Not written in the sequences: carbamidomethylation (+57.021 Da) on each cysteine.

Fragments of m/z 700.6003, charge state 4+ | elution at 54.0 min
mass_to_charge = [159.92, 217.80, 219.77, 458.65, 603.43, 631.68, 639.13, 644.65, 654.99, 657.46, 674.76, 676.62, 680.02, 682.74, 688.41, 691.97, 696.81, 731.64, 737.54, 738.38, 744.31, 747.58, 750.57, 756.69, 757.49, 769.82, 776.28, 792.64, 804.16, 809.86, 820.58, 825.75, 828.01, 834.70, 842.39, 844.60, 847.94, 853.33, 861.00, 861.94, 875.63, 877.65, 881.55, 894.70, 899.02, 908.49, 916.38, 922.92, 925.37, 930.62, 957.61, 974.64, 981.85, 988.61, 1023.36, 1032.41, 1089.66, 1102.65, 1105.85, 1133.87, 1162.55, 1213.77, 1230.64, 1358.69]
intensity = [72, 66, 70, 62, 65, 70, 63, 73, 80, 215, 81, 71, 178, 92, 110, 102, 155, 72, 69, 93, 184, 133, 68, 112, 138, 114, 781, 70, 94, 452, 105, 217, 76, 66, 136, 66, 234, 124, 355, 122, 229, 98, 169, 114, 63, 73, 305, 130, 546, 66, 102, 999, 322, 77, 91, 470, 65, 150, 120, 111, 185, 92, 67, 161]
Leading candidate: SATDTGGFTIQAYKGAQKPTPMELMR
P(correct): 0.99
Alternatives: n/a
Chemical formula: C121H195N33O39S2
Calculated mass: 2798.3731 Da
Mass error: -0.4 ppm
Explained intensity: 53%
From protein: Putative monooxygenase p33MONOX (KIAA1191, A0A6J0TEH3)
Position in protein: 237-262
Protein's organism: Pogona vitticeps
Measured neutral mass: 2798.372 Da
Order not fixed by the main ion series: S1-T5, G15-A16, P21-R26
Fragment annotation:
m/z 654.99: y17+++
m/z 657.46: b13++
m/z 680.02: y12++
m/z 688.41: y18+++
m/z 744.31: y13++
m/z 756.69: y20+++
m/z 776.28: y6+
m/z 825.75: y14++
m/z 861.00: y15++
m/z 877.65: y7+
m/z 925.37: y16++
m/z 957.61: y8-NH3+
m/z 974.64: y8+
m/z 981.85: y17++
m/z 1032.41: y18++
m/z 1102.65: y9+
m/z 1105.85: y19++
m/z 1162.55: y21++
m/z 1230.64: y10+
m/z 1358.69: y12+

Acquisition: Sample from Pogona vitticeps. Tissue homogenized in RIPA buffer with protease inhibitors, trypsin digestion, nanoLC C18 60 min gradient, Orbitrap Fusion Lumos positive DDA, HCD with ion-trap MS2, label-free quantification, Mascot search. The proteins underwent trypsin digestion. Run on Orbitrap Fusion Lumos. MS2 resolution: low (0.5 m/z tolerance).